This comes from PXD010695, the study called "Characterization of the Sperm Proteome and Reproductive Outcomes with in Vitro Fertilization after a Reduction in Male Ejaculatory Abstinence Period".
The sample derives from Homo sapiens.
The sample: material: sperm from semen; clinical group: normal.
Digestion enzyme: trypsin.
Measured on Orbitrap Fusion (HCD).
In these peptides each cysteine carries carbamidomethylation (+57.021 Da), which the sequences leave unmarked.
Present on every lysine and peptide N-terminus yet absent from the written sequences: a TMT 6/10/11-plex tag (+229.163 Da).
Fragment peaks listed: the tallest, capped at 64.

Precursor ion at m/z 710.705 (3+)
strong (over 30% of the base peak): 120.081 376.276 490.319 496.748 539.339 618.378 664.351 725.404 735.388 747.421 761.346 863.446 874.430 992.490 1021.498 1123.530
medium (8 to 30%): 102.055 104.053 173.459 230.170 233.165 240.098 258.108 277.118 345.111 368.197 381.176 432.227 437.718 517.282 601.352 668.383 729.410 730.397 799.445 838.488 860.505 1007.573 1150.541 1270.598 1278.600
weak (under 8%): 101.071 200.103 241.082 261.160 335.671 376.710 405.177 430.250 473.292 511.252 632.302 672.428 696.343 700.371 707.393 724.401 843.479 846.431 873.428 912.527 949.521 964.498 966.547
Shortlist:
* AESFAQEMFIEQNK, very strong, 99%
Modified residues: only the fixed ones | Theoretical neutral mass: 2129.0869 Da | Matched intensity: 55% | From protein: Shootin-1 (SHTN1, A0MZ66) | Position in protein: 231-244
Peak annotations: 101.071 is immonium Q | 102.055 is immonium E | 104.053 is immonium M | 120.081 is immonium F | 200.103 is internal AQ | 230.170 is cleaved tag | 233.165 is internal FI-CO | 240.098 is internal QE-H2O | 258.108 is internal QE | 261.160 is internal FI | 376.276 is y1 | 430.250 is b2 | 473.292 is y2-NH3 | 490.319 is y2 | 517.282 is b3 | 601.352 is y3-NH3 | 618.378 is y3 | 664.351 is b4 | 707.393 is a5 | 729.410 is y4-H2O | 730.397 is y4-NH3 | 735.388 is b5 | 747.421 is y4 | 843.479 is y5-NH3 | 860.505 is y5 | 863.446 is b6 | 964.498 is a7 | 992.490 is b7 | 1007.573 is y6 | 1123.530 is b8 | 1270.598 is b9